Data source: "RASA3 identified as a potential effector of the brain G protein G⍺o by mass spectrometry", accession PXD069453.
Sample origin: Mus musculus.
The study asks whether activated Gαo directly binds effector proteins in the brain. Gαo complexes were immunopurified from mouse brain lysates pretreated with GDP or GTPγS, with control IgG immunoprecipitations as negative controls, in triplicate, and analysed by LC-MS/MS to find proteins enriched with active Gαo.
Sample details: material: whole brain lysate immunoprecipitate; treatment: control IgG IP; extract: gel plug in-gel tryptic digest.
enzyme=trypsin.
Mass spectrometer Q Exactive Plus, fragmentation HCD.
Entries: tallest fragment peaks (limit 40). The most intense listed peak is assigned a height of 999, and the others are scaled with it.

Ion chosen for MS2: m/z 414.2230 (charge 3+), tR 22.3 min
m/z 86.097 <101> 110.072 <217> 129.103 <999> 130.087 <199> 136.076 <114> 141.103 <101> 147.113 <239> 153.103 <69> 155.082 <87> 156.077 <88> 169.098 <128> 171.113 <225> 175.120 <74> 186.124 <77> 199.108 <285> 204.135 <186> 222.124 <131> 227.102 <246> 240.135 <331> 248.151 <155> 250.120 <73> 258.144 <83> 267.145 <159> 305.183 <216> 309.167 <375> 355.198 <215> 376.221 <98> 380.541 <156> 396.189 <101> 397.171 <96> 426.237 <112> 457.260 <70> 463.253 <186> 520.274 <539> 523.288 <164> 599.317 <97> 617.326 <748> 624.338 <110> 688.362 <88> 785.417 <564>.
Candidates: {"TPEKPAPGSATGK": 0.99}
Monoisotopic mass: 1239.6459 Da
Protein: Ankyrin-2 (Ank2, Q8C8R3)
Observed mass: 1239.647 Da
Ion assignments: y1-H2O 129.103, y1-NH3 130.087, internal PA-CO 141.103, y1 147.113, internal PG 155.082, internal PA 169.098, a2 171.113, y2-H2O 186.124, b2 199.108, y2 204.135, internal PE 227.102, internal EK-H2O 240.135, internal EK 258.144, y3 305.183, y7²⁺ 309.167, internal PEK 355.198, y4 376.221, y12³⁺ 380.541, internal EKPA 426.237, y10²⁺ 457.260, y5 463.253, y6 520.274, internal PEKPA 523.288, y7-H2O 599.317, y7 617.326, b6 624.338, y8 688.362, y9 785.417